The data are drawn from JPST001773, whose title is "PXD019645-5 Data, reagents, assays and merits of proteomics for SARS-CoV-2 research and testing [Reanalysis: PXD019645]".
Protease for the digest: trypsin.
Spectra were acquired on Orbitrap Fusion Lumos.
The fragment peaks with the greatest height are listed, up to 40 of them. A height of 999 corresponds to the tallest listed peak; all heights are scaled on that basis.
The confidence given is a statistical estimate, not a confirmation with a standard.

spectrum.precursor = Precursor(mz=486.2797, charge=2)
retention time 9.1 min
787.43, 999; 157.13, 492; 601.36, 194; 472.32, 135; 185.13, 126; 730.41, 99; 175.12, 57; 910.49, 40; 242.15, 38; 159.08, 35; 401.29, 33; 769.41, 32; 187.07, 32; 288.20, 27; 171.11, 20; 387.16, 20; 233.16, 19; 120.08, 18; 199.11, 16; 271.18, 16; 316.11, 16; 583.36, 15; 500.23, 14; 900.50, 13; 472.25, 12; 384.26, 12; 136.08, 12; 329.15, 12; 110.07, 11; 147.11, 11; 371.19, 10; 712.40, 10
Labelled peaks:
157.13,a2
159.08,GE-CO internal
171.11,LG internal
175.12,y1
185.13,b2
187.07,GE internal
242.15,b3
271.18,y2-NH3
288.20,y2
316.11,GEE internal
371.19,b4
384.26,y3-NH3
401.29,y3
472.32,y4
500.23,b5
601.36,y5
712.40,y6-H2O
730.41,y6
769.41,y7-H2O
787.43,y7
Potential peptides:
* ALGEEALLR: 99%
Mods: none; Mass error: +0.1 ppm; Explained intensity: 92%; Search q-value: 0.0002; Precursor neutral mass: 970.545 Da